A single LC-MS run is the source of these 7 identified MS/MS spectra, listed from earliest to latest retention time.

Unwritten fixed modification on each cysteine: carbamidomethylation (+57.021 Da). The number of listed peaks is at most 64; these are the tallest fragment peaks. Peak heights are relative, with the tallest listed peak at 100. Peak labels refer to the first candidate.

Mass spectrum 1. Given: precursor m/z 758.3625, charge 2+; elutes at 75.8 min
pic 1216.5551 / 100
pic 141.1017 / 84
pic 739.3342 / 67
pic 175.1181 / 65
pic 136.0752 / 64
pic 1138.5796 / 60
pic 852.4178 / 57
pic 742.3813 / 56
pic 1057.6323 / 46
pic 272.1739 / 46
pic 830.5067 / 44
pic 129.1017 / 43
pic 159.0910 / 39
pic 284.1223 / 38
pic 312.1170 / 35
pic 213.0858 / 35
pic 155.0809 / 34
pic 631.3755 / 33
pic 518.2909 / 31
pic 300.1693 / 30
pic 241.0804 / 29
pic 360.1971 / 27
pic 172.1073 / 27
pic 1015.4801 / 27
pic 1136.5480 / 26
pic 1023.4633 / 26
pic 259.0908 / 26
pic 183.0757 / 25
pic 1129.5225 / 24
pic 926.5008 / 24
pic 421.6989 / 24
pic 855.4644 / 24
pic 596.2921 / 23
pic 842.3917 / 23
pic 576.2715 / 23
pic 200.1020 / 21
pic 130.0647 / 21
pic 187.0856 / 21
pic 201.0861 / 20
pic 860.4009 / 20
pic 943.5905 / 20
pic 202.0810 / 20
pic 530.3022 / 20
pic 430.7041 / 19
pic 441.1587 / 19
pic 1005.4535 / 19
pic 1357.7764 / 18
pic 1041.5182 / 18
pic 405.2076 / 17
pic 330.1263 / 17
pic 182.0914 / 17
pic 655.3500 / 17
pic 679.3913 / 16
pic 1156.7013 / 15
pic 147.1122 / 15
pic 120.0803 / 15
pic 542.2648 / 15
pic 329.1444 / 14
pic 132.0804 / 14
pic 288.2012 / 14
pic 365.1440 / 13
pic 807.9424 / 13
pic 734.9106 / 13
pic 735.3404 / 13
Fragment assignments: 175.1181 (y_1 +R), 360.1971 (y_3 +NA), 576.2715 (y_5 +TD), 739.3342 (y_6 +Y), 852.4178 (y_7 +L), 1015.4801 (y_8 +Y), 1129.5225 (y_9 +N), 1216.5551 (y_10 +S), 300.1693 (b_2 +LW), 272.1739 (a_2), 365.1440 (internal-SNY), 136.0752 (Y immonium), 159.0910 (W immonium)
What it could be:
1. LWSNYLYTDNAR - 99%
Modifications: none | Backbone bonds with an ion: 8 of 11 | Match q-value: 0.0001 | Neutral mass: 1514.710 Da

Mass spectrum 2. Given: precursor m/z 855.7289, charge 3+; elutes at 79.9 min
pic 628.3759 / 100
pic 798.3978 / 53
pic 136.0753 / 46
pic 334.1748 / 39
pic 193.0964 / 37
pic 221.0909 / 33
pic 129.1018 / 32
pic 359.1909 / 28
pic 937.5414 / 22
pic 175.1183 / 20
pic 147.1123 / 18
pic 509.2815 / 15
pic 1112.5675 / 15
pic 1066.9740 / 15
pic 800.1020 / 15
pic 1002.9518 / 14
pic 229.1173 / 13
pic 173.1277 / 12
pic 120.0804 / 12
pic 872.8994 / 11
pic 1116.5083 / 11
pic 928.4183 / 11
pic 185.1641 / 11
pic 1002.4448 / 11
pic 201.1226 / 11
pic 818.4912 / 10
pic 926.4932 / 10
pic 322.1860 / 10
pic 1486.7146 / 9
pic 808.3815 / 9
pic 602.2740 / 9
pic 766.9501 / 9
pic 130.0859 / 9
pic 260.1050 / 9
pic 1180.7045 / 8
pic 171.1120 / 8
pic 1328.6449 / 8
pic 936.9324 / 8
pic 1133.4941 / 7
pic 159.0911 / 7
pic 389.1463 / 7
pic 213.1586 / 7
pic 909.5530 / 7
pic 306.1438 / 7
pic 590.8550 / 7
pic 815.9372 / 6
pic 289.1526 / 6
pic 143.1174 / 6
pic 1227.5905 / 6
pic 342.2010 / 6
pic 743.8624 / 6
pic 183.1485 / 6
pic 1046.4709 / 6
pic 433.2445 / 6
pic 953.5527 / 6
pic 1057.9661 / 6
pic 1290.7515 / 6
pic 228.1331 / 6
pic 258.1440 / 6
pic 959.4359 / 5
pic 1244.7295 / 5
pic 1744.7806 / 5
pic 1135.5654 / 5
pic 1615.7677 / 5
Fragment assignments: 147.1123 (y_1 +K), 359.1909 (y_3 +PD), 602.2740 (y_5 +NE), 798.3978 (y_7 +PV), 926.4932 (y_8 +K), 1112.5675 (y_9 +W), 1227.5905 (y_10 +D), 1328.6449 (y_11 +T), 1486.7146 (y_13 +GT), 743.8624 (y_13++), 1615.7677 (y_14 +E), 808.3815 (y_14++), 1744.7806 (y_15 +E), 872.8994 (y_15++), 936.9324 (y_16++ +Q), 1002.4448 (y_17++ +M), 1066.9740 (y_18++ +E), 1116.5083 (y_19++ +V), 221.0909 (b_2 +GY), 334.1748 (b_3 +I), 433.2445 (b_4 +V), 129.1018 (y_1-H2O), 130.0859 (y_1-NH3), 928.4183 (y_16-NH3++), 1057.9661 (y_18-H2O++), 193.0964 (a_2), 185.1641 (internal-IV-CO), 201.1226 (internal-VE-CO), 213.1586 (internal-IV), 229.1173 (internal-VE), 260.1050 (internal-MQ), 342.2010 (internal-IVE), 389.1463 (internal-EMQ), 136.0753 (Y immonium), 159.0911 (W immonium), 1002.9518 (y_17++ 13C)
What it could be:
1. GYIVEMQEEGTTDWKPVNEPDK - 99%
Modifications: none | Backbone bonds with an ion: 16 of 21 | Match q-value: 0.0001 | Neutral mass: 2564.165 Da

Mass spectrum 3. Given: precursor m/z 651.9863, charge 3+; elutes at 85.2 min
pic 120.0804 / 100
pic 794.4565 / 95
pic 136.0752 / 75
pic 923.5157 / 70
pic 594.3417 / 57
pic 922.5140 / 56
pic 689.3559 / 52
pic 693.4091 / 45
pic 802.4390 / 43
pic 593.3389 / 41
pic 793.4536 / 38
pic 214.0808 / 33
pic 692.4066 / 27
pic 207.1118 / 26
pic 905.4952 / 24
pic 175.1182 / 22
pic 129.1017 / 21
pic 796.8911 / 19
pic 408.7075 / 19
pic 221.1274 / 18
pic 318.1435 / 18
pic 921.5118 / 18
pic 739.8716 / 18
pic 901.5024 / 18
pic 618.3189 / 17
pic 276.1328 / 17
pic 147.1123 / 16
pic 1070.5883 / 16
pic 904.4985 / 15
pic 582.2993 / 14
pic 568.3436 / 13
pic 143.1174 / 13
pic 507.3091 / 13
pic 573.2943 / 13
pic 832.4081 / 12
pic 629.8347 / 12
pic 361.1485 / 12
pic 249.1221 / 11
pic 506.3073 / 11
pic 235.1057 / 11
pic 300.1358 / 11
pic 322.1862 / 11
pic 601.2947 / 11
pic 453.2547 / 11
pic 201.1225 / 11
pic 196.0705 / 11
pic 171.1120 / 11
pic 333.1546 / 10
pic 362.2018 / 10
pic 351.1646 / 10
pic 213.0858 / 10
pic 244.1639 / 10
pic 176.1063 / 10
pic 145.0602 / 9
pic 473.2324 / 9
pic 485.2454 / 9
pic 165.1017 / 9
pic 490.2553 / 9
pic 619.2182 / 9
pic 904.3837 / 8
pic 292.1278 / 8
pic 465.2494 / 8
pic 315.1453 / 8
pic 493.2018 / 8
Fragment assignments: 147.1123 (y_1 +K), 362.2018 (y_3 +NT), 490.2553 (y_4 +Q), 618.3189 (y_5 +Q), 689.3559 (y_6 +A), 802.4390 (y_7 +L), 901.5024 (y_8 +V), 249.1221 (b_2 +FT), 129.1017 (y_1-H2O), 473.2324 (y_4-NH3), 601.2947 (y_5-NH3), 318.1435 (b_3-H2O), 904.3837 (b_9-H2O), 221.1274 (a_2), 619.2182 (internal-PDSMGM), 120.0804 (F immonium)
What it could be:
1. FTSVPDSMGMVLAQQNTK - 90%
Modifications: none | Backbone bonds with an ion: 8 of 17 | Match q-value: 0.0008 | Neutral mass: 1952.937 Da

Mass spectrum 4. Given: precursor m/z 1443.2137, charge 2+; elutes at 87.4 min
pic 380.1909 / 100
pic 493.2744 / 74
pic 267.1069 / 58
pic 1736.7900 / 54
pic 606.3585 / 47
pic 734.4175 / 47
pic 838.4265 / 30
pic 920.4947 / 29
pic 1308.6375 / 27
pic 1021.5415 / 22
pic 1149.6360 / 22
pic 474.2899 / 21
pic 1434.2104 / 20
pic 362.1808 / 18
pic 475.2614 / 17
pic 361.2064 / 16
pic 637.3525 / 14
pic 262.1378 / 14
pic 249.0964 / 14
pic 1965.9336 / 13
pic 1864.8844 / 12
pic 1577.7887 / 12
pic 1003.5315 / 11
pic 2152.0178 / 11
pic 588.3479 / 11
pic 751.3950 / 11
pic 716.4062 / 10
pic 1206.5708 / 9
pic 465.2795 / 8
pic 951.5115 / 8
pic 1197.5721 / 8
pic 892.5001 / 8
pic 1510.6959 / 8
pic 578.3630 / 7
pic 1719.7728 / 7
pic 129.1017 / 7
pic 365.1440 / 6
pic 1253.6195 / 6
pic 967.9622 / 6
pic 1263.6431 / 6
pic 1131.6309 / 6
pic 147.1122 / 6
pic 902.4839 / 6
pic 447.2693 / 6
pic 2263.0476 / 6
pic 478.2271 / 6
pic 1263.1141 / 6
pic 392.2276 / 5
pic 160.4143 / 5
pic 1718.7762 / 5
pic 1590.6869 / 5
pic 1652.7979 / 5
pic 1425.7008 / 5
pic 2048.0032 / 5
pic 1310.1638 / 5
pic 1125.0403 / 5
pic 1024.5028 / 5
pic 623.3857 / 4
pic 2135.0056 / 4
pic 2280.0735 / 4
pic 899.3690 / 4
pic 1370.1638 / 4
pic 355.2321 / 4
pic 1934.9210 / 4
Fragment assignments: 147.1122 (y_1 +K), 262.1378 (y_2 +D), 361.2064 (y_3 +V), 474.2899 (y_4 +L), 637.3525 (y_5 +Y), 751.3950 (y_6 +N), 838.4265 (y_7 +S), 951.5115 (y_8 +I), 1308.6375 (y_12), 1510.6959 (y_14 +SD), 1736.7900 (y_16 +PE), 1864.8844 (y_17 +K), 1965.9336 (y_18 +T), 2152.0178 (y_19 +W), 2280.0735 (y_20 +Q), 1253.6195 (y_22++ +II), 1310.1638 (y_23++ +I), 267.1069 (b_2 +EH), 380.1909 (b_3 +I), 493.2744 (b_4 +I), 606.3585 (b_5 +I), 734.4175 (b_6 +Q), 920.4947 (b_7 +W), 1021.5415 (b_8 +T), 1149.6360 (b_9 +K), 1577.7887 (b_13), 1934.9210 (b_17), 967.9622 (b_17++), 2048.0032 (b_18 +I), 1024.5028 (b_18++), 1125.0403 (b_20++ +SN), 1206.5708 (b_21++ +Y), 1263.1141 (b_22++ +L), 1370.1638 (b_24++ +VD), 129.1017 (y_1-H2O), 1718.7762 (y_16-H2O), 1719.7728 (y_16-NH3), 2263.0476 (y_20-NH3), 249.0964 (b_2-H2O), 362.1808 (b_3-H2O), 475.2614 (b_4-H2O), 588.3479 (b_5-H2O), 716.4062 (b_6-H2O), 902.4839 (b_7-H2O), 1003.5315 (b_8-H2O), 1131.6309 (b_9-H2O), 1197.5721 (b_21-H2O++), 465.2795 (a_4), 578.3630 (a_5), 892.5001 (a_7), 1434.2104 (precursor-H2O++), 355.2321 (internal-IIQ), 365.1440 (internal-SNY), 478.2271 (internal-ISNY)
What it could be:
1. EHIIIQWTKPESDGGNEISNYLVDK - 99%
Modifications: none | Backbone bonds with an ion: 18 of 24 | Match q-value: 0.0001 | Neutral mass: 2884.413 Da

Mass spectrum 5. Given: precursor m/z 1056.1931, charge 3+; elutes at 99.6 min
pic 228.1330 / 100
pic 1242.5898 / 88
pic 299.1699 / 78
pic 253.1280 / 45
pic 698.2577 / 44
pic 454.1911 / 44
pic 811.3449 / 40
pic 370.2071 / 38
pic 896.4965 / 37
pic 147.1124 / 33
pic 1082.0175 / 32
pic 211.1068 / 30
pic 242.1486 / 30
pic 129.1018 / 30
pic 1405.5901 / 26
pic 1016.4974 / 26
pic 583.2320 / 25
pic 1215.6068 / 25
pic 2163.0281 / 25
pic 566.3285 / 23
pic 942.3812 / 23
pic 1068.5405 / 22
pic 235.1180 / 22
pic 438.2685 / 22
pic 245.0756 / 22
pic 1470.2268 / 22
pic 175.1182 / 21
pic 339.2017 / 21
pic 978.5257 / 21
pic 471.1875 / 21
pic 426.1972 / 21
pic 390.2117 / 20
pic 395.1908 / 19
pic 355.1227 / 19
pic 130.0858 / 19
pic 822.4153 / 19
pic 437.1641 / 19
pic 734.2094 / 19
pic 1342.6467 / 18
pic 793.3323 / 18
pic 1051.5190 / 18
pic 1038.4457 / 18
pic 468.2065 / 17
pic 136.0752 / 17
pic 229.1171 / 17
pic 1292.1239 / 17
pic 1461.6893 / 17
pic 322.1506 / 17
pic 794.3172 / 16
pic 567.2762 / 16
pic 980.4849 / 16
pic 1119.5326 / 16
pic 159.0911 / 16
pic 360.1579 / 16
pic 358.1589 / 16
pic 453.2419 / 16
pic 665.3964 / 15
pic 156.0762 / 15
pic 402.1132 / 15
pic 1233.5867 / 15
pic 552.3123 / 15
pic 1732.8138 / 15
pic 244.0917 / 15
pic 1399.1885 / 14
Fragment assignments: 147.1124 (y_1 +K), 390.2117 (y_3 +GW), 822.4153 (y_7), 1016.4974 (y_9 +GH), 1405.5901 (y_12 +NCD), 1732.8138 (y_15 +TLL), 2163.0281 (y_19), 1082.0175 (y_19++), 1242.5898 (y_22++ +PSH), 1292.1239 (y_23++ +V), 1342.6467 (y_24++ +T), 1399.1885 (y_25++ +L), 1470.2268 (y_27++ +AA), 980.4849 (y_27+++), 228.1330 (b_2 +VQ), 299.1699 (b_3 +A), 370.2071 (b_4 +A), 129.1018 (y_1-H2O), 130.0858 (y_1-NH3), 1233.5867 (y_22-H2O++), 211.1068 (b_2-NH3), 566.3285 (b_6-H2O), 665.3964 (b_7-H2O), 235.1180 (internal-HP), 322.1506 (internal-PSH), 136.0752 (Y immonium), 159.0911 (W immonium)
What it could be:
1. VQAALTVPSHPYGITLLNCDGHSMTLGWK - 90%
Modifications: only the fixed ones | Backbone bonds with an ion: 13 of 28 | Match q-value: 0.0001 | Neutral mass: 3165.557 Da

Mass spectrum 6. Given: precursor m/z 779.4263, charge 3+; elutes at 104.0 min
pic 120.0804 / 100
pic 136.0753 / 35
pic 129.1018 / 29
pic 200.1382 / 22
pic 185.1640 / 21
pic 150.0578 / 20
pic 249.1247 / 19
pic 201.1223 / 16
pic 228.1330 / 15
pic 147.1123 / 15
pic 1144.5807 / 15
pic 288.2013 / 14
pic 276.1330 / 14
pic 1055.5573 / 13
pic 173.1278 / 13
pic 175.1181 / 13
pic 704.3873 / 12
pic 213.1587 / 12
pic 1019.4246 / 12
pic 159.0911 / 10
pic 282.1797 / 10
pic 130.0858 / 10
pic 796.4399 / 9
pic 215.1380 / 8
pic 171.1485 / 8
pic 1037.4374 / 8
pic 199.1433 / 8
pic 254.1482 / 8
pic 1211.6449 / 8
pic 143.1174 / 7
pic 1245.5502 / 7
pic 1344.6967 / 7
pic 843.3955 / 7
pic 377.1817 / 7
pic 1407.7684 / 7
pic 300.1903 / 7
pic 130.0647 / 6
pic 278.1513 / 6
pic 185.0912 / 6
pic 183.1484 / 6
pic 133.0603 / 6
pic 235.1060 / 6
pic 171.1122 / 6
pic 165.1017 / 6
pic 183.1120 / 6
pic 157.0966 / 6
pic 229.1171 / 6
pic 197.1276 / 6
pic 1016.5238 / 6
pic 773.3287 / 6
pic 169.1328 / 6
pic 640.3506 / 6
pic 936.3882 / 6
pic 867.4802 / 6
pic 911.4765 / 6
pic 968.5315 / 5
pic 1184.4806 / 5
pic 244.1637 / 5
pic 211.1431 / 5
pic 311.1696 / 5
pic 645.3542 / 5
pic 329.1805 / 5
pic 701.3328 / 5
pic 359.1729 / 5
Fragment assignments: 175.1181 (y_1 +R), 640.3506 (y_6), 796.4399 (y_8 +GV), 867.4802 (y_9 +A), 968.5315 (y_10 +T), 1055.5573 (y_11 +S), 1211.6449 (y_13 +GV), 1407.7684 (y_15 +PV), 704.3873 (y_15++), 701.3328 (b_6-H2O), 911.4765 (b_8-H2O), 228.1330 (internal-AGV), 254.1482 (internal-PVG), 282.1797 (internal-APL), 329.1805 (internal-TAGV), 120.0804 (F immonium), 159.0911 (W immonium)
What it could be:
1. QWSFVAPLPVGVSTAGVSALHGR - 90%
Modifications: none | Backbone bonds with an ion: 8 of 22 | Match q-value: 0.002 | Neutral mass: 2335.257 Da

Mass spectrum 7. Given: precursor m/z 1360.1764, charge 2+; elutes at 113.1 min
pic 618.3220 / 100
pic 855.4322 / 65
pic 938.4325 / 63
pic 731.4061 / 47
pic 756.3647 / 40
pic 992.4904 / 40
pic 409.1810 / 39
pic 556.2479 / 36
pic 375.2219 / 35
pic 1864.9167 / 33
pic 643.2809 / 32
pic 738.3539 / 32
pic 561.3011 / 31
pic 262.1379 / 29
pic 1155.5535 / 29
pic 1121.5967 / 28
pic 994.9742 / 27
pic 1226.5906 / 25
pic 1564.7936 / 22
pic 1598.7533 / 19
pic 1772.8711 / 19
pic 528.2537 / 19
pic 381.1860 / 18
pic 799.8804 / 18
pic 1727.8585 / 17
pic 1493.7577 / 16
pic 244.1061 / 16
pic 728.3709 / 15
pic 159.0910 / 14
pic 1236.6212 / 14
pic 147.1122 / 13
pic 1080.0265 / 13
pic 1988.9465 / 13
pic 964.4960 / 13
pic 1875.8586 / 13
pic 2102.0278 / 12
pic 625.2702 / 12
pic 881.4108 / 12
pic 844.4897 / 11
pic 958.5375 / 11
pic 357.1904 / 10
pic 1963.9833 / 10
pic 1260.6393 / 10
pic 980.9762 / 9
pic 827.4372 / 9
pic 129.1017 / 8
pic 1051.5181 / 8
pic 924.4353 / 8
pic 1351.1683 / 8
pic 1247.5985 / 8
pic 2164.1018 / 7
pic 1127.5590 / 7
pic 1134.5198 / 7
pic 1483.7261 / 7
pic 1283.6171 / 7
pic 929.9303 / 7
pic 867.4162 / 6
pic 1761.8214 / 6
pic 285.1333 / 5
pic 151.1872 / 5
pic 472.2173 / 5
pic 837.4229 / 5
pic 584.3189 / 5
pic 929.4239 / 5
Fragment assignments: 147.1122 (y_1 +K), 262.1379 (y_2 +D), 375.2219 (y_3 +L), 561.3011 (y_4 +W), 618.3220 (y_5 +G), 731.4061 (y_6 +I), 844.4897 (y_7 +I), 958.5375 (y_8 +N), 1121.5967 (y_9 +Y), 1236.6212 (y_10 +D), 1493.7577 (y_13 +GTV), 1564.7936 (y_14 +A), 1727.8585 (y_15 +Y), 1864.9167 (y_16 +H), 1963.9833 (y_17 +V), 2164.1018 (y_19 +SL), 409.1810 (b_4), 556.2479 (b_5 +F), 643.2809 (b_6 +S), 756.3647 (b_7 +L), 855.4322 (b_8 +V), 992.4904 (b_9 +H), 1155.5535 (b_10 +Y), 1226.5906 (b_11 +A), 1283.6171 (b_12 +G), 1483.7261 (b_14 +TV), 1598.7533 (b_15 +D), 799.8804 (b_15++), 1761.8214 (b_16 +Y), 881.4108 (b_16++), 1875.8586 (b_17 +N), 938.4325 (b_17++), 1988.9465 (b_18 +I), 994.9742 (b_18++), 2102.0278 (b_19 +I), 1051.5181 (b_19++), 1080.0265 (b_20++ +G), 129.1017 (y_1-H2O), 625.2702 (b_6-H2O), 738.3539 (b_7-H2O), 837.4229 (b_8-H2O), 929.4239 (b_17-H2O++), 381.1860 (a_4), 528.2537 (a_5), 728.3709 (a_7), 827.4372 (a_8), 964.4960 (a_9), 1127.5590 (a_10), 1351.1683 (precursor-H2O++), 244.1061 (internal-GW), 285.1333 (internal-HF), 357.1904 (internal-IGW), 472.2173 (internal-GWLD), 159.0910 (W immonium), 929.9303 (b_17-H2O++ 13C)
What it could be:
1. AEAHFSLVHYAGTVDYNIIGWLDK - 99%
Modifications: none | Backbone bonds with an ion: 19 of 23 | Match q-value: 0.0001 | Neutral mass: 2718.338 Da

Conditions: Origin (species): Mus musculus. The sample: strain: C57BL/6J; material: quadriceps muscle; extract: multiplexed kinase inhibitor bead enrichment. Protein cleavage by trypsin. Precursors were fragmented using HCD; instrument: Q Exactive HF.